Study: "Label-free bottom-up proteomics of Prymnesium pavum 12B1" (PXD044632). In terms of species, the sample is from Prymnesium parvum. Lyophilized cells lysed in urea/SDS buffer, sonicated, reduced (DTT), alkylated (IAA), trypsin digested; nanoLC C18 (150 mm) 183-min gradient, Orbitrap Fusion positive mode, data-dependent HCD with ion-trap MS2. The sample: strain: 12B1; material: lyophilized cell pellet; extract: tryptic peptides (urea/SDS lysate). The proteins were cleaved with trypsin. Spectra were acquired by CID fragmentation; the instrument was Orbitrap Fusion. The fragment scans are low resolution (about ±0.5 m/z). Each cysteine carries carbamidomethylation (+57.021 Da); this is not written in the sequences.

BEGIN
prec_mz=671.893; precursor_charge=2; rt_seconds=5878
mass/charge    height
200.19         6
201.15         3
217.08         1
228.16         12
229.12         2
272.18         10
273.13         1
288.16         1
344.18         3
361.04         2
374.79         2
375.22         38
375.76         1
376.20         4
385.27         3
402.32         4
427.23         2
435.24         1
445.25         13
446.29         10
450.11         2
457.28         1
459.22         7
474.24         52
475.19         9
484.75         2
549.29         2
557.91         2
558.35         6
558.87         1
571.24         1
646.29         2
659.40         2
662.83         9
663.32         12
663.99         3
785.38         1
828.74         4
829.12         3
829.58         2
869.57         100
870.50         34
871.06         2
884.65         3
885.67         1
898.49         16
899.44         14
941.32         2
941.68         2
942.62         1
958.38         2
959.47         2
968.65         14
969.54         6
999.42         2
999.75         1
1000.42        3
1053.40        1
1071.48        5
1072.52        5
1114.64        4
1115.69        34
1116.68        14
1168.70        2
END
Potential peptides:
#1 NIFVPLTVGGGIR (0.99)
Mods: none
Molecular formula: C62H103N17O16
Intensity explained: 68%
Backbone bonds with an ion: 6 of 12
Stretches of unproven order: N1-I2, P5-V8, G10-I12
Ion assignments:
200.19  a2
228.16  b2
375.22  b3
385.27  y4-NH3
402.32  y4
459.22  y5
474.24  b4
475.19  b4 13C
662.83  prec-H2O 2+
869.57  y9
870.50  y9 13C
884.65  b8
885.67  b8 13C
968.65  y10
969.54  y10 13C
1115.69  y11
1116.68  y11 13C
1168.70  b12